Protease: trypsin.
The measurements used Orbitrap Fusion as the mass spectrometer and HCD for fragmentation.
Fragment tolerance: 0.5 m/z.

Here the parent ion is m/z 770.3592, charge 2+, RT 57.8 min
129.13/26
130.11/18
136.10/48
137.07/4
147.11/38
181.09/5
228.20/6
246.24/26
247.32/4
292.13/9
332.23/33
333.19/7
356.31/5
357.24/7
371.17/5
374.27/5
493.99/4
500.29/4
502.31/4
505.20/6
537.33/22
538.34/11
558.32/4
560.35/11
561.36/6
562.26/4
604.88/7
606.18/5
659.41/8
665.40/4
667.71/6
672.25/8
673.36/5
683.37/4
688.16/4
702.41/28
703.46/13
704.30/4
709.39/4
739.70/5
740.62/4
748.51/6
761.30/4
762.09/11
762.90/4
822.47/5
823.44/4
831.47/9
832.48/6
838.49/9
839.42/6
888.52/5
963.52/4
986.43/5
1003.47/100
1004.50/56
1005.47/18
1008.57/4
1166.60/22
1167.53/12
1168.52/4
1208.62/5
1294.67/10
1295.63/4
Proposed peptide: [Formyl]-FRPGTDEGDYQVK
Certainty: 75%
Alternative assignments: another sequence or form (25%)
Neutral mass: 1538.704 Da
Peaks accounted for: b9 = 1003.47; b9 M+1 = 1004.50; imm. Y = 136.10; y1 = 147.11; b2 = 332.23; b6 = 702.41; y1-18 = 129.13; y2 = 246.24; y4 = 537.33; b10 = 1166.60; b6 M+1 = 703.46; b10 M+1 = 1167.53; b11 = 1294.67; y7 = 838.49; b7 = 831.47; y11^2 = 604.88; y3-17 = 357.24; y7 M+1 = 839.42; y2-18 = 228.20; b7 M+1 = 832.48; y3-18 = 356.31; y3 = 374.27; y11 = 1208.62; b8 = 888.52; b9-17 = 986.43; b11 M+1 = 1295.63; y6 = 709.39